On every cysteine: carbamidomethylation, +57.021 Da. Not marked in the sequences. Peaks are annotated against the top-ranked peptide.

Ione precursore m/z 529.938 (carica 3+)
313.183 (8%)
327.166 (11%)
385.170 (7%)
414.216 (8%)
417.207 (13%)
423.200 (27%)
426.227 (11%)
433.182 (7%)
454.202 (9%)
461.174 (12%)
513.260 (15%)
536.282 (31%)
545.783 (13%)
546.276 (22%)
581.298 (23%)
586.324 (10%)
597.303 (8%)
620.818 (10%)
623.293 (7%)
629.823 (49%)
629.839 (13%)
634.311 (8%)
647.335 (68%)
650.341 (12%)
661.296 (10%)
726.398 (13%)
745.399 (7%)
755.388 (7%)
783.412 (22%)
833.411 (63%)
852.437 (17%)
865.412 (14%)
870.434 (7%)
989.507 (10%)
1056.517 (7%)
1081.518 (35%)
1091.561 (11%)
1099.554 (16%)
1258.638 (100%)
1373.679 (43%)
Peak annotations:
ion	m/z
y5	647.335
y6 +W	833.411
y6^2	417.207
y8 +GV	989.507
y9^2 +T	545.783
y10^2 +A	581.298
y11 +P	1258.638
y11^2	629.823
y12 +D	1373.679
b8	755.388
y11-18^2	620.818
internal PATG	327.166
internal DPAT	385.170
Top hit: TIDPATGVWPTHHR (high)
Mods: none; Molecular formula: C71H106N22O20; Bonds covered: 7 of 13; Protein: Succinate--CoA ligase [ADP-forming] subunit beta (sucC, B8GYZ1); Location: 158-171; Protein's organism: Caulobacter vibrioides; Stretches of unproven order: T1-I2, G7-V8, P10-R14

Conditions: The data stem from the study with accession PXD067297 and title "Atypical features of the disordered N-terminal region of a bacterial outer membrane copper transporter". Sample: Caulobacter vibrioides NA1000. Conditions of this sample: strain: NA1000; medium: PYE. Peptides were produced with trypsin as the protease. Acquired on timsTOF Pro.